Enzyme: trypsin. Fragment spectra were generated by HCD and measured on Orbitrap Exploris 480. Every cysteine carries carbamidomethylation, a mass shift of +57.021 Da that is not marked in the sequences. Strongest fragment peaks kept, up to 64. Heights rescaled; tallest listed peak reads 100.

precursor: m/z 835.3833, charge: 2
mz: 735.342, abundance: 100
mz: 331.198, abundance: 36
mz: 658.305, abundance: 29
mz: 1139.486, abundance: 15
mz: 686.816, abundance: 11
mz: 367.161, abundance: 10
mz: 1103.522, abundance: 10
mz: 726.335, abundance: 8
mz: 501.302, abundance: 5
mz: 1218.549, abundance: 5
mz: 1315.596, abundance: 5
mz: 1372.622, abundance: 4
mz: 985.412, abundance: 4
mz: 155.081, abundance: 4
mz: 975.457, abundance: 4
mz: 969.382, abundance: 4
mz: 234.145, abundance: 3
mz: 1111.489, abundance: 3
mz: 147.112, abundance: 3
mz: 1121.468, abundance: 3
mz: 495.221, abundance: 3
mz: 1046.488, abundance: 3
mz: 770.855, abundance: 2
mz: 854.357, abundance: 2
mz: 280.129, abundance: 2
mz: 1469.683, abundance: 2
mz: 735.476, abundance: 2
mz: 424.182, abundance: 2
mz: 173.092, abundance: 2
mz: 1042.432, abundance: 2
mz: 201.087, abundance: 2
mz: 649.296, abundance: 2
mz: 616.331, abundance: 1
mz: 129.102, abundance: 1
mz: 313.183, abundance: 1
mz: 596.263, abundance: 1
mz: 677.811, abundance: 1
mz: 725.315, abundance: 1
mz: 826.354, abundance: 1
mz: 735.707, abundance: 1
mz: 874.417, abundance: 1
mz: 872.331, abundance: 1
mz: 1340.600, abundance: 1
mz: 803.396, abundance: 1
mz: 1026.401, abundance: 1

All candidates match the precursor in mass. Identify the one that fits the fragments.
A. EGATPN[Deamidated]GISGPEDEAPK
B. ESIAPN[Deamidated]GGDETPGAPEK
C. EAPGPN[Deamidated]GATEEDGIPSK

The answer is C, EAPGPN[Deamidated]GATEEDGIPSK. The counts of b and y ions that match are 3 for A, 3 for B and 17 for C.

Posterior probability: 99%
Fragment ions: {"y1-18": 129.102, "y1": 147.112, "internal-PG": 155.081, "a2": 173.092, "b2": 201.087, "y2": 234.145, "b3-18": 280.129, "y3-18": 313.183, "y3": 331.198, "internal-PGPN[Deamidated]": 367.161, "internal-PGPN[Deamidated]G": 424.182, "internal-PGPN[Deamidated]GA": 495.221, "y5": 501.302, "y6": 616.331, "y13-18^2+": 649.296, "y13^2+": 658.305, "y14-18^2+": 677.811, "y14^2+": 686.816, "y15-18^2+": 726.335, "y15^2+": 735.342, "y16^2+": 770.855, "y8": 874.417, "y9": 975.457, "y11": 1103.522, "y12": 1218.549, "y13": 1315.596, "y14": 1372.622, "y15": 1469.683}